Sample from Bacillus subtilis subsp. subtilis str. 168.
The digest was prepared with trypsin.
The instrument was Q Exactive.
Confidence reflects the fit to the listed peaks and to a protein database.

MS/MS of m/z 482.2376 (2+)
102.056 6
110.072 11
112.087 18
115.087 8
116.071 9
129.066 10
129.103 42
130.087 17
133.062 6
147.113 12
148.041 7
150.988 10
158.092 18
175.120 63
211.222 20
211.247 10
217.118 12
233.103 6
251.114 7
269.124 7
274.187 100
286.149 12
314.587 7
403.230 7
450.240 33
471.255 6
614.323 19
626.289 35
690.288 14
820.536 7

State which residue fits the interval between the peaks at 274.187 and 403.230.
The separation is 129.043, consistent with glutamate (E) at residue mass 129.043.

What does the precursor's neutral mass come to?
First m/z − 1.00728, then × 2: 962.461 Da.

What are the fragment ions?
175.120 is y1 +R; 274.187 is y2 +V; 403.230 is y3 +E; 286.149 is b2 +ER; 690.288 is b6; 158.092 is y1-NH3; 614.323 is y6-CH4SO; 269.124 is b2-NH3; 626.289 is b6-CH4SO; 102.056 is a1; 450.240 is precursor-CH4SO 2+; 129.066 is internal AG; 112.087 is R-NH3 immonium

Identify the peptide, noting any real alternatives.
ERAGM[Oxidation]EVR, 0.98

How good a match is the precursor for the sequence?
Calculated m/z: 482.2375; error: +0.3 ppm.

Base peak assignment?
At m/z 274.187: y2, corresponding to the last 2 residues (VR), charge 1+.

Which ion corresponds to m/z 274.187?
At m/z 274.187: y2, corresponding to the last 2 residues (VR), charge 1+.